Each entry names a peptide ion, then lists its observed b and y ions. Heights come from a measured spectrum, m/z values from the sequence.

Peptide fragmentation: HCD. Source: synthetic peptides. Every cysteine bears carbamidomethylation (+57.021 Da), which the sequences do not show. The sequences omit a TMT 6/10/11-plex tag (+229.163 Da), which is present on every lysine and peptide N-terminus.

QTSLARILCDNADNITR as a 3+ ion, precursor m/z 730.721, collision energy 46
m/z 175.119 int 100 ann y1
m/z 546.308 int 81 ann b3
m/z 358.229 int 61 ann b1
m/z 503.294 int 59 ann y4
m/z 659.393 int 46 ann b4
m/z 459.276 int 43 ann b2
m/z 730.430 int 29 ann b5
m/z 276.167 int 20 ann y2
m/z 443.769 int 16 ann b6++
m/z 694.382 int 15 ann b10++
m/z 803.401 int 15 ann y7
m/z 389.251 int 7 ann y3
m/z 500.311 int 6 ann b7++
m/z 1191.542 int 6 ann y10
m/z 751.403 int 5 ann b11++
m/z 618.321 int 4 ann y5
m/z 689.358 int 4 ann y6
m/z 918.428 int 4 ann y8
m/z 556.853 int 2 ann b8++

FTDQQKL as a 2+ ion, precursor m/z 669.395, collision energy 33
m/z 593.313 int 100 ann b3
m/z 745.477 int 88 ann y4
m/z 603.848 int 87 ann b6++
m/z 961.552 int 42 ann y6
m/z 377.239 int 35 ann b1
m/z 489.360 int 16 ann y2
m/z 860.504 int 16 ann y5
m/z 478.286 int 13 ann b2
m/z 617.418 int 13 ann y3
m/z 721.372 int 13 ann b4
m/z 849.430 int 9 ann b5

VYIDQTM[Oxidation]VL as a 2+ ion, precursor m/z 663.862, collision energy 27
m/z 1096.555 int 100 ann b7
m/z 848.472 int 74 ann b5
m/z 949.519 int 65 ann b6
m/z 231.170 int 62 ann y2
m/z 720.413 int 44 ann b4
m/z 605.386 int 41 ann b3
m/z 378.206 int 21 ann y3
m/z 329.239 int 9 ann b1
m/z 492.302 int 9 ann b2
m/z 479.253 int 6 ann y4
m/z 1195.623 int 6 ann b8
m/z 132.102 int 3 ann y1

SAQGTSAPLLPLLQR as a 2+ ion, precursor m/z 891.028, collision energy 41
m/z 832.436 int 100 ann b7
m/z 175.119 int 89 ann y1
m/z 317.202 int 66 ann b1
m/z 626.398 int 55 ann y5
m/z 761.399 int 50 ann b6
m/z 388.239 int 47 ann b2
m/z 949.619 int 43 ann y8
m/z 516.298 int 40 ann b3
m/z 1042.573 int 40 ann b9
m/z 1265.758 int 29 ann y12
m/z 674.367 int 28 ann b5
m/z 1107.688 int 24 ann y10
m/z 573.319 int 23 ann b4
m/z 1155.657 int 21 ann b10
m/z 1020.656 int 16 ann y9
m/z 1464.853 int 15 ann y14
m/z 739.482 int 13 ann y6
m/z 303.178 int 12 ann y2
m/z 1393.816 int 12 ann y13
m/z 929.489 int 10 ann b8
m/z 416.262 int 8 ann y3
m/z 1208.736 int 8 ann y11
m/z 1606.937 int 8 ann b14
m/z 529.346 int 5 ann y4
m/z 852.567 int 3 ann y7

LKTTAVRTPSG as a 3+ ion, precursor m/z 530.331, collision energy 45
m/z 487.326 int 100 ann b5++
m/z 260.124 int 64 ann y3
m/z 451.807 int 53 ann b4++
m/z 536.860 int 52 ann b6++
m/z 343.254 int 25 ann b1
m/z 889.474 int 18 ann y9
m/z 350.760 int 16 ann b2++
m/z 687.378 int 15 ann y7
m/z 401.284 int 13 ann b3++
m/z 788.426 int 13 ann y8
m/z 361.172 int 12 ann y4
m/z 623.869 int 11 ann y10++
m/z 163.071 int 9 ann y2
m/z 517.273 int 6 ann y5
m/z 616.341 int 6 ann y6
m/z 973.645 int 4 ann b5

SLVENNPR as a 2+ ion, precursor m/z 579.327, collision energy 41
m/z 175.119 int 100 ann y1
m/z 272.172 int 66 ann y2
m/z 430.286 int 66 ann b2
m/z 658.397 int 59 ann b4
m/z 529.355 int 58 ann b3
m/z 317.202 int 53 ann b1
m/z 500.258 int 51 ann y4
m/z 772.440 int 49 ann b5
m/z 886.483 int 29 ann b6
m/z 841.453 int 27 ann y7
m/z 728.369 int 17 ann y6
m/z 386.215 int 12 ann y3
m/z 629.300 int 7 ann y5

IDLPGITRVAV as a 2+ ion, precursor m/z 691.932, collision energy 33
m/z 458.281 int 100 ann b2
m/z 925.583 int 40 ann y9
m/z 571.365 int 35 ann b3
m/z 812.499 int 32 ann y8
m/z 548.340 int 31 ann b8++
m/z 343.254 int 24 ann b1
m/z 633.393 int 18 ann b10++
m/z 1040.610 int 14 ann y10
m/z 838.524 int 12 ann b6
m/z 597.874 int 10 ann b9++
m/z 725.440 int 10 ann b5
m/z 189.123 int 4 ann y2
m/z 545.341 int 3 ann y5
m/z 715.446 int 3 ann y7
m/z 444.293 int 2 ann y4
m/z 668.418 int 2 ann b4
m/z 939.571 int 2 ann b7
m/z 288.192 int 1 ann y3